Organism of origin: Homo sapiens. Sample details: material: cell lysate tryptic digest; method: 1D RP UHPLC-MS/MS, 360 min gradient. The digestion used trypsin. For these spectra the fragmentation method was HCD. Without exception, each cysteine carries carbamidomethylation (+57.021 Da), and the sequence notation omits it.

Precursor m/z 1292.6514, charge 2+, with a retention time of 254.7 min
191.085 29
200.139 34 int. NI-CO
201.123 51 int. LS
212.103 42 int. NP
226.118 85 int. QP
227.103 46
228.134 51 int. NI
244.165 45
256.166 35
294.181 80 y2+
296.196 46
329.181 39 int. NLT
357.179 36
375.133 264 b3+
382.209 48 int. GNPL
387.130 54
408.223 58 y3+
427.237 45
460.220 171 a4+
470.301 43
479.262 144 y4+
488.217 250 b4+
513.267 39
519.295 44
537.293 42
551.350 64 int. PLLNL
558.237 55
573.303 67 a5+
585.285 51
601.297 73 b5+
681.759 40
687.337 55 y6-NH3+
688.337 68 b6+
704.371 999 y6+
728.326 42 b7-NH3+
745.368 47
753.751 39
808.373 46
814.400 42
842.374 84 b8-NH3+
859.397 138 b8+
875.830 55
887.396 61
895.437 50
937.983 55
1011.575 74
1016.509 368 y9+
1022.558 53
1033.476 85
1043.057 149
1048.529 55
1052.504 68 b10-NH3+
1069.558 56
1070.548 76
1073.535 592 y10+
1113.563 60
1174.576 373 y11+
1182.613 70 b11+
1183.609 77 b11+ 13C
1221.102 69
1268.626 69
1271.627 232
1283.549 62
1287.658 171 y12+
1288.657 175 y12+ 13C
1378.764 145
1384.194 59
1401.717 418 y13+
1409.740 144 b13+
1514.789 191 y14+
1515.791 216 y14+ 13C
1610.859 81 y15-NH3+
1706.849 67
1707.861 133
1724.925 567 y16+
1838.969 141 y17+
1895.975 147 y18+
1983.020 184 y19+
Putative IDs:
1) MENILSGNPLLNLTGPSQPQANFK via the M+1 peak (confidence 90%)
Modifications: none
Elemental formula: C113H183N31O36S
Theoretical neutral mass: 2582.3163 Da
Matched intensity: 73%
Backbone bonds with an ion: 16 of 23
From protein: Spliceosome-associated protein CWC15 homolog (CWC15, Q9P013)
Protein positions: 160-183
Precursor neutral mass: 2583.288 Da (M+1 peak)
Order not shown by the fragments: M1-N3, P9-L10, P16-Q18, P19-Q20, F23-K24